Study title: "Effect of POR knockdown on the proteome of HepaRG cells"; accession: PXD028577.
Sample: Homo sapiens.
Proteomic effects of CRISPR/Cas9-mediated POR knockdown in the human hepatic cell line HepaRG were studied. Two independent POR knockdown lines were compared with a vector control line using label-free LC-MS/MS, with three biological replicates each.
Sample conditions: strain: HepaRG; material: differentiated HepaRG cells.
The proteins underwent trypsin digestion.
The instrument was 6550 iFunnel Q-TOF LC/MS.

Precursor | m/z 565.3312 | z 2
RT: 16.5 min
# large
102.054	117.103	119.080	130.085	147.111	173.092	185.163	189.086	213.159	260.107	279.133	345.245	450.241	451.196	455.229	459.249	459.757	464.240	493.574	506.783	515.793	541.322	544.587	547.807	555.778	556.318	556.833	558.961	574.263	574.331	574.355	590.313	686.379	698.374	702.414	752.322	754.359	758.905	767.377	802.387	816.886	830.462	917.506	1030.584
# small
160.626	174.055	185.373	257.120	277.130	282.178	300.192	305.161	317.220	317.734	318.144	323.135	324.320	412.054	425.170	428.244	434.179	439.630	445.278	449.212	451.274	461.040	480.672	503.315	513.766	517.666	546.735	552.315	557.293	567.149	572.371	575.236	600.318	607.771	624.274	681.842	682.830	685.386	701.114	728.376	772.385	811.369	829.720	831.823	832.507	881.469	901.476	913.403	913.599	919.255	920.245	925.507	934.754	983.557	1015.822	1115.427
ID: VLSQQAASVVK
Conf.: 99%
Modifications: none
Error: -2.1 ppm
Cleavages seen: 9 of 10
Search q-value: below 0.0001
Source protein: Adenylosuccinate lyase (ADSL, P30566)
Measured neutral mass: 1128.648 Da
Fragment matches:
130.085,y1-NH3
147.111,y1
185.163,a2
213.159,b2
282.178,b3-H2O
300.192,b3
345.245,y3
428.244,b4
450.241,y9-H2O²⁺
459.249,y9²⁺
503.315,y5
506.783,y10-H2O²⁺
515.793,y10²⁺
556.318,b5
574.355,y6
685.386,y7-NH3
698.374,b7
702.414,y7
830.462,y8
917.506,y9
983.557,b10
1030.584,y10